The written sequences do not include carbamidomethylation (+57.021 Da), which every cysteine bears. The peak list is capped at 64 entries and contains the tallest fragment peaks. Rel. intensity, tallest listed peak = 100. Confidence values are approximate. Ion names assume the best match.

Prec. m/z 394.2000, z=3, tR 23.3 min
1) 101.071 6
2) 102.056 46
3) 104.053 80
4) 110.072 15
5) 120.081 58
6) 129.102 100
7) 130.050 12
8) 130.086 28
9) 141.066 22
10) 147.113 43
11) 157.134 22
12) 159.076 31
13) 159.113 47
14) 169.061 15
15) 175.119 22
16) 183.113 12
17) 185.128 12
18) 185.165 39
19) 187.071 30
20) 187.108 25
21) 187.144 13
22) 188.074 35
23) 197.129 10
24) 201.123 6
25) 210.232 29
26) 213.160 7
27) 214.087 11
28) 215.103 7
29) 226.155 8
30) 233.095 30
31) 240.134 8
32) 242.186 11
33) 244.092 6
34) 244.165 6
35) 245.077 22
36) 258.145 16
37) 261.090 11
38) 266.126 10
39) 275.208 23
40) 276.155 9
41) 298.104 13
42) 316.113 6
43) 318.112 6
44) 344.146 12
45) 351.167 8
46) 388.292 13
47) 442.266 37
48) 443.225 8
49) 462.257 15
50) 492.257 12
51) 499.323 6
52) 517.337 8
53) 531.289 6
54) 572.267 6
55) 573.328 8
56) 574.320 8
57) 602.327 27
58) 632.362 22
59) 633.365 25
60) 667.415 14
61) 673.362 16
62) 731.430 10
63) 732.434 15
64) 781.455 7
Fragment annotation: y1 +K 147.113, y2 +E 276.155, y4 +SV 462.257, b4 443.225, b5 +E 572.267, y1-H2O 129.102, y1-NH3 130.086, y2-H2O 258.145, b2-NH3 183.113, b6-H2O 2+ 351.167, imm(Q) 101.071, imm(E) 102.056, imm(F) 120.081
Top candidate: KAQDEFSVEK 99%
Modified residues: none
Precursor error: +0.8 ppm
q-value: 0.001
Order taken from the database: K1-D4, S7-V8
Further peaks fit a co-eluting peptide: MEGEVDELKK (3+, m/z 393.20): b2 261.090, y2 275.208, b3 318.112, y3 388.292, y4 517.337, y5 632.362, y6 731.430

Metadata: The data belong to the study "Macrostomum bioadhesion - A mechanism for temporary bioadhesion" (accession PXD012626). The sample under study is from Macrostomum lignano. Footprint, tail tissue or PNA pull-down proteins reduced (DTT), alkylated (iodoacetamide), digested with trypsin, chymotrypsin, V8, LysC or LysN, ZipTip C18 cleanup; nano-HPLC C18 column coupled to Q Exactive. Recorded for this sample: strain: DV1; material: tail tissue; extract: deglycosylated. Protease used: trypsin. Spectra were acquired by HCD fragmentation; the instrument was Q Exactive.